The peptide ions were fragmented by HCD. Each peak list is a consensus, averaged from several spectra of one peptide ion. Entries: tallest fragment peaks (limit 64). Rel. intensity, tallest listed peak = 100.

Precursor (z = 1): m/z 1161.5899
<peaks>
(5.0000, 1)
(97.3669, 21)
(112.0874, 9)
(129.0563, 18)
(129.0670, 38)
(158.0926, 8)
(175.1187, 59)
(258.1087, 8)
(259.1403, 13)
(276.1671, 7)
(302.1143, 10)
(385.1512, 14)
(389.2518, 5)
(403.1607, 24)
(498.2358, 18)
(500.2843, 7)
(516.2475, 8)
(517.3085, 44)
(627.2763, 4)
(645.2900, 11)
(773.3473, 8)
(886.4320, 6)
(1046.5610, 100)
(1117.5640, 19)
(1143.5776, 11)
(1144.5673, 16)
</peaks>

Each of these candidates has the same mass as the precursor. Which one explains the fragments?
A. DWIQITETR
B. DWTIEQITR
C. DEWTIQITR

Answer: B
Matched ions (b and y): 5 for A, 11 for B and 8 for C.

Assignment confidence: almost certain, 99%
Peak assignments: imm(R-NH3) = 112.09 | y1 = 175.12 | int(EQ) = 258.11 | y2 = 276.17 | b2 = 302.11 | y3 = 389.25 | b3 = 403.16 | b4-H2O = 498.24 | y4-NH3 = 500.28 | b4 = 516.25 | y4 = 517.31 | b5-H2O = 627.28 | b5 = 645.29 | b6 = 773.35 | b7 = 886.43 | y8 = 1046.56 | precursor-H2O = 1143.58 | precursor-NH3 = 1144.57